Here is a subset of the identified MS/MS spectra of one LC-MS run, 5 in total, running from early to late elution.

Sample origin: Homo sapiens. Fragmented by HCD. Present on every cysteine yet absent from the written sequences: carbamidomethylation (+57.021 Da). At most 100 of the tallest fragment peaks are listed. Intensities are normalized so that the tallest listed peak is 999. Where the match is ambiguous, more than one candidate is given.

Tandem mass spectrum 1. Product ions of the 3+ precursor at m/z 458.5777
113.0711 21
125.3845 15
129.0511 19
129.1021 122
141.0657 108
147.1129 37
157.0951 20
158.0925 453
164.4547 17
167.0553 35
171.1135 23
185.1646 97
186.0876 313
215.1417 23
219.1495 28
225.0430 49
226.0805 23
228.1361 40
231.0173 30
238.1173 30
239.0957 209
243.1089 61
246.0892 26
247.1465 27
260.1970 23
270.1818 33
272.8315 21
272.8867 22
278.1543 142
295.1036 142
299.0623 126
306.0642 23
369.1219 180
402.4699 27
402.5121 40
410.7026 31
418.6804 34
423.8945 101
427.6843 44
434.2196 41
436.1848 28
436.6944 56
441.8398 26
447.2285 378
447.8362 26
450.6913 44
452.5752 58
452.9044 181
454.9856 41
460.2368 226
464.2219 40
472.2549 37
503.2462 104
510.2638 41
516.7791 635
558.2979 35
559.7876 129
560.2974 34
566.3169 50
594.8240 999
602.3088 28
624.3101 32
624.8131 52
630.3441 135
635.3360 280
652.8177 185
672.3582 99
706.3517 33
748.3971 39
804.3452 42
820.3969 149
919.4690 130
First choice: NAGVIVNNKGEMK
Assignment confidence: 99%
Ions assigned: 147.1129: y1; 278.1543: y2; 464.2219: y4; 706.3517: y6; 820.3969: y7; 410.7026: y7(2+); 919.4690: y8; 460.2368: y8(2+); 516.7791: y9(2+); 566.3169: y10(2+); 594.8240: y11(2+); 630.3441: y12(2+); 186.0876: b2; 243.1089: b3; 129.1021: y1-H2O; 226.0805: b3-NH3; 158.0925: a2; 452.5752: p-H2O(3+); 452.9044: p-NH3(3+); 228.1361: int(AGV); 270.1818: int(GVI)

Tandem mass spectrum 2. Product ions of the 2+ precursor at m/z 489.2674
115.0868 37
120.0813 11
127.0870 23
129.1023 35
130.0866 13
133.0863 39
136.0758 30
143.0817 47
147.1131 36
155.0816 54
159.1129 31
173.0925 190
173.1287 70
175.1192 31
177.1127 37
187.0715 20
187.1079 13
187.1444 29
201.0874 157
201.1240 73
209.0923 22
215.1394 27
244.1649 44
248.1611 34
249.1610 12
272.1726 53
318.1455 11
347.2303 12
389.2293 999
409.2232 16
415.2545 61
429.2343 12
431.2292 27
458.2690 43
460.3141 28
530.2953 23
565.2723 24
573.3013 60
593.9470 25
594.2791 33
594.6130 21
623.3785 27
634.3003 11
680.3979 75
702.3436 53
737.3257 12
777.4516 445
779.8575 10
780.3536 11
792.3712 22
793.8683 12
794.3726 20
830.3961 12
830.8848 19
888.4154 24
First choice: AQ(deam)PGYLVTK
Assignment confidence: 99%
Ions assigned: 147.1131: y1; 248.1611: y2; 347.2303: y3; 460.3141: y4; 623.3785: y5; 680.3979: y6; 777.4516: y7; 389.2293: y7(2+); 201.0874: b2; 129.1023: y1-H2O; 130.0866: y1-NH3; 173.0925: a2; 127.0870: int(PG-CO); 155.0816: int(PG); 173.1287: int(VT-CO); 201.1240: int(VT); 318.1455: int(PGY); 431.2292: int(PGYL); 530.2953: int(PGYLV); 136.0758: imm Y

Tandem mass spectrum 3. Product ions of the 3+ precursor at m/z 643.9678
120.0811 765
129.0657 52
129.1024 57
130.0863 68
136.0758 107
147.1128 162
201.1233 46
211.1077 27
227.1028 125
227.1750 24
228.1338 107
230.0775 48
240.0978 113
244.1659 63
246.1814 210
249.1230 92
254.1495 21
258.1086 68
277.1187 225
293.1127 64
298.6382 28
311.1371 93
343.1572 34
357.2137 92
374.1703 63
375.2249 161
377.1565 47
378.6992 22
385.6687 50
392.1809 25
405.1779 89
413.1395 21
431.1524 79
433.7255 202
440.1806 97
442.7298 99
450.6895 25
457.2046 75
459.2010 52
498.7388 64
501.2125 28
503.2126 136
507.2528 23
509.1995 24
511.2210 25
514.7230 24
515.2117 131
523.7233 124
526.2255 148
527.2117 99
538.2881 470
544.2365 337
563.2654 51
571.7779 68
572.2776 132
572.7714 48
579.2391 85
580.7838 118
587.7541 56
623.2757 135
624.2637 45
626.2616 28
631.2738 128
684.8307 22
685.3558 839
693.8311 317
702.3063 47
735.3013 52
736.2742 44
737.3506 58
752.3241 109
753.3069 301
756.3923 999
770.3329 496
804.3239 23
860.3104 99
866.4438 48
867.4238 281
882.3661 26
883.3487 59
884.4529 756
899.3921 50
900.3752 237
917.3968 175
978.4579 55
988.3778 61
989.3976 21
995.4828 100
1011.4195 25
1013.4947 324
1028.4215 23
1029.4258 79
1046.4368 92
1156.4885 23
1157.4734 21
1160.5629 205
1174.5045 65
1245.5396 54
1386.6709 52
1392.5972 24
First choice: INDNSPEFEQAFYEVK
Assignment confidence: 99%
Ions assigned: 147.1128: y1; 246.1814: y2; 375.2249: y3; 538.2881: y4; 685.3558: y5; 756.3923: y6; 378.6992: y6(2+); 884.4529: y7; 442.7298: y7(2+); 1013.4947: y8; 507.2528: y8(2+); 1160.5629: y9; 580.7838: y9(2+); 1386.6709: y11; 693.8311: y11(2+); 737.3506: y12(2+); 228.1338: b2; 343.1572: b3; 457.2046: b4; 544.2365: b5; 770.3329: b7; 917.3968: b8; 1046.4368: b9; 1174.5045: b10; 1245.5396: b11; 1392.5972: b12; 129.1024: y1-H2O; 130.0863: y1-NH3; 357.2137: y3-H2O; 866.4438: y7-H2O; 867.4238: y7-NH3; 433.7255: y7-H2O(2+); 995.4828: y8-H2O; 498.7388: y8-NH3(2+); 571.7779: y9-H2O(2+); 572.2776: y9-NH3(2+); 684.8307: y11-H2O(2+); 211.1077: b2-NH3; 440.1806: b4-NH3; 526.2255: b5-H2O; 527.2117: b5-NH3; 623.2757: b6-H2O; 624.2637: b6-NH3; 752.3241: b7-H2O; 753.3069: b7-NH3; 899.3921: b8-H2O; 900.3752: b8-NH3; 1028.4215: b9-H2O; 1029.4258: b9-NH3; 1156.4885: b10-H2O; 1157.4734: b10-NH3; 227.1028: int(PE); 230.0775: int(ND); 240.0978: int(EQ-H2O); 249.1230: int(EF-CO); 258.1086: int(EQ); 277.1187: int(EF); 293.1127: int(YE); 311.1371: int(FY); 374.1703: int(PEF); 392.1809: int(YEV); 405.1779: int(FEQ); 431.1524: int(NDNS); 503.2126: int(PEFE); 511.2210: int(AFYE); 631.2738: int(PEFEQ); 702.3063: int(PEFEQA); 120.0811: imm F; 136.0758: imm Y

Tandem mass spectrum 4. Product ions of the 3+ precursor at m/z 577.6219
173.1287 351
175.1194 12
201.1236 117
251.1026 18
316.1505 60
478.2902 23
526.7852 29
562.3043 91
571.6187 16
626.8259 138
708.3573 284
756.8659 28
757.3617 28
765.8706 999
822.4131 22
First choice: SLDYEALQAFDFRVG
Assignment confidence: 90%
Ions assigned: 526.7852: y9(2+); 562.3043: y10(2+); 626.8259: y11(2+); 708.3573: y12(2+); 765.8706: y13(2+); 822.4131: y14(2+); 201.1236: b2; 316.1505: b3; 756.8659: y13-H2O(2+); 757.3617: y13-NH3(2+); 173.1287: a2; 571.6187: p-H2O(3+)

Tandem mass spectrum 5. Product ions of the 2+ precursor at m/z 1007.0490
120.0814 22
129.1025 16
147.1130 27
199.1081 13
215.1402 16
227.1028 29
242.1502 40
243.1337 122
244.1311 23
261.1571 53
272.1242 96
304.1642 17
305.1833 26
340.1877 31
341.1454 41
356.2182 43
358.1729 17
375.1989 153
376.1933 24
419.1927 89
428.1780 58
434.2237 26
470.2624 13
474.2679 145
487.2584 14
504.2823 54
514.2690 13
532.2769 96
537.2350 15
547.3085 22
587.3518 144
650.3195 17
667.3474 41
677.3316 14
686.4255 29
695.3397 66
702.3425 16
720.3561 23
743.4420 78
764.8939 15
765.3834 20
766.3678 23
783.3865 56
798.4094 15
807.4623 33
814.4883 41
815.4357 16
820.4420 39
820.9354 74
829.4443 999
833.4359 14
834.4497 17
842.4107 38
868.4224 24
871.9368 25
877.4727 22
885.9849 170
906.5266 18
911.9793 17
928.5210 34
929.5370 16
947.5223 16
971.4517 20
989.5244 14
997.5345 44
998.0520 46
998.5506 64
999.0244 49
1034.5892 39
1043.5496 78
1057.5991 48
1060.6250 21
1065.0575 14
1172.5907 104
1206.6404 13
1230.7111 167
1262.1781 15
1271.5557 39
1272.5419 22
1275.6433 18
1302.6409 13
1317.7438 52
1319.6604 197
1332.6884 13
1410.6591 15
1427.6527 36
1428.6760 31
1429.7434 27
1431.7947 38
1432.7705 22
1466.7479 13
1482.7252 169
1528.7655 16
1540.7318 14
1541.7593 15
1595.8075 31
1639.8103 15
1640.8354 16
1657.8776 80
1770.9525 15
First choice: LEIPENSPVGAVFLLESAK
Assignment confidence: 99%
Ions assigned: 147.1130: y1; 305.1833: y3; 434.2237: y4; 547.3085: y5; 807.4623: y7; 906.5266: y8; 1034.5892: y10; 1230.7111: y12; 1317.7438: y13; 1431.7947: y14; 1657.8776: y16; 829.4443: y16(2+); 1770.9525: y17; 885.9849: y17(2+); 243.1337: b2; 356.2182: b3; 783.3865: b7; 1206.6404: b12; 129.1025: y1-H2O; 820.4420: y16-H2O(2+); 820.9354: y16-NH3(2+); 877.4727: y17-NH3(2+); 765.3834: b7-H2O; 766.3678: b7-NH3; 215.1402: a2; 998.0520: p-H2O(2+); 199.1081: int(PE-CO); 227.1028: int(PE); 340.1877: int(EIP); 341.1454: int(PEN); 428.1780: int(PENS); 120.0814: imm F; 998.5506: p-H2O(2+) M+1